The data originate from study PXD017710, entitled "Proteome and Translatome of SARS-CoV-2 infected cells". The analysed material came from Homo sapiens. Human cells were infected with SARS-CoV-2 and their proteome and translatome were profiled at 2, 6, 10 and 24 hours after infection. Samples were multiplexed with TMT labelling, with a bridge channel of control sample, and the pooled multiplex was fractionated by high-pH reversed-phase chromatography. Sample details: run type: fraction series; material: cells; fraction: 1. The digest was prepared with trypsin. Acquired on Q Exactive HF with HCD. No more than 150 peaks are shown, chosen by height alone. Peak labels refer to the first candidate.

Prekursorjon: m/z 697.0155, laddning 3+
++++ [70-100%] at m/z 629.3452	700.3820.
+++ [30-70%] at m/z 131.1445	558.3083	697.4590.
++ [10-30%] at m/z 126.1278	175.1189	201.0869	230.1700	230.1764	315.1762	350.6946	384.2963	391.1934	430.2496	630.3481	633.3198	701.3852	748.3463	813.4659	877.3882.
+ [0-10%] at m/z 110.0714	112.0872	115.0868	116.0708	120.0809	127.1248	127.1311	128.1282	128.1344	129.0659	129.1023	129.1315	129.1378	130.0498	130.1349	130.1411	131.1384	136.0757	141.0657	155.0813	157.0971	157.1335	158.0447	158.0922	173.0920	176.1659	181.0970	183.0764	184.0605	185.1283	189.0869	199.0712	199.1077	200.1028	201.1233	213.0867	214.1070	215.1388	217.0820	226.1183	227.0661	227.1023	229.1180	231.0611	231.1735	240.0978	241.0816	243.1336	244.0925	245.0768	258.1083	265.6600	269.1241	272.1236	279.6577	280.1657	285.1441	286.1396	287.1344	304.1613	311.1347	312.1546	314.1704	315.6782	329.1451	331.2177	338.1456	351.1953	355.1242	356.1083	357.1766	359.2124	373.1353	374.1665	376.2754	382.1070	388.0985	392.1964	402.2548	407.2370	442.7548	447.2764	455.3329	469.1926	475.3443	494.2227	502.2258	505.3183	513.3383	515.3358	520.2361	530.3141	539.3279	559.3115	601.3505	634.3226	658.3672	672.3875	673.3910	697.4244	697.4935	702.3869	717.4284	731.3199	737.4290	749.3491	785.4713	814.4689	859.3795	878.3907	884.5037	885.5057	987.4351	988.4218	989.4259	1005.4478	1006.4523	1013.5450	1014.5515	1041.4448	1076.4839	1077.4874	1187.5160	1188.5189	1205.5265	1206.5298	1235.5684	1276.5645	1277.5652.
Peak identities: 175.1189 -> y1 +R; 304.1613 -> y2 +E; 391.1934 -> y3 +S; 520.2361 -> y4 +E; 633.3198 -> y5 +L; 748.3463 -> y6 +D; 877.3882 -> y7 +E; 1005.4478 -> y8 +Q; 1076.4839 -> y9 +A; 1205.5265 -> y10 +E; 1276.5645 -> y11 +A; 359.2124 -> b1 +(+229.16)-E; 430.2496 -> b2 +A; 558.3083 -> b3 +Q; 629.3452 -> b4 +A; 700.3820 -> b5 +A; 813.4659 -> b6 +L; 884.5037 -> b7 +A; 1013.5450 -> b8 +E; 158.0922 -> y1-NH3; 287.1344 -> y2-NH3; 374.1665 -> y3-NH3; 502.2258 -> y4-H2O; 731.3199 -> y6-NH3; 859.3795 -> y7-H2O; 987.4351 -> y8-H2O; 988.4218 -> y8-NH3; 494.2227 -> y8-H2O(2+); 1187.5160 -> y10-H2O; 331.2177 -> a1; 402.2548 -> a2; 530.3141 -> a3; 601.3505 -> a4; 672.3875 -> a5; 785.4713 -> a6; 157.1335 -> AL-CO internal; 173.0920 -> AE-CO internal; 183.0764 -> AE-H2O internal; 185.1283 -> AL internal; 189.0869 -> ES-CO internal; 199.0712 -> ES-H2O internal; 200.1028 -> AQ internal; 201.0869 -> AE internal; 201.1233 -> DL-CO internal; 215.1388 -> LE-CO internal; 217.0820 -> ES internal; 227.0661 -> ED-H2O internal; 229.1180 -> DL internal; 240.0978 -> QE-H2O internal; 243.1336 -> LE internal; 245.0768 -> ED internal; 258.1083 -> QE internal; 272.1236 -> AEA internal; 311.1347 -> EAQ-H2O internal; 314.1704 -> LAE internal; 329.1451 -> EAQ internal; 355.1242 -> QED-H2O internal; 373.1353 -> QED internal; 112.0872 -> immonium R-NH3; 230.1700 -> tag ion; 126.1278 -> reporter ion; 127.1248 -> reporter ion; 127.1311 -> reporter ion; 128.1282 -> reporter ion; 128.1344 -> reporter ion; 129.1315 -> reporter ion; 129.1378 -> reporter ion; 130.1349 -> reporter ion; 130.1411 -> reporter ion; 131.1384 -> reporter ion; 131.1445 -> reporter ion; 231.1735 -> tag ion+i; 392.1964 -> y3+i; 559.3115 -> b3+i; 630.3481 -> b4+i; 634.3226 -> y5+i; 673.3910 -> a5+i; 701.3852 -> b5+i; 702.3869 -> b5+2i; 749.3491 -> y6+i; 814.4689 -> b6+i; 878.3907 -> y7+i; 885.5057 -> b7+i; 989.4259 -> y8-NH3+i; 1006.4523 -> y8+i; 1014.5515 -> b8+i; 1077.4874 -> y9+i; 1188.5189 -> y10-H2O+i; 1206.5298 -> y10+i; 1277.5652 -> y11+i
Proposed peptide: (+229.16)-EAQAALAEAQEDLESER
Certainty: 0.99
Formula: C83[13C]4H142N23[15N]O35 | Bond coverage: 16 of 16 | Protein match: Myosin-14 (MYH14, Q7Z406) | Position in protein: 1132-1148 | Observed mass: 2088.025 Da | Order not fixed by the main ion series: none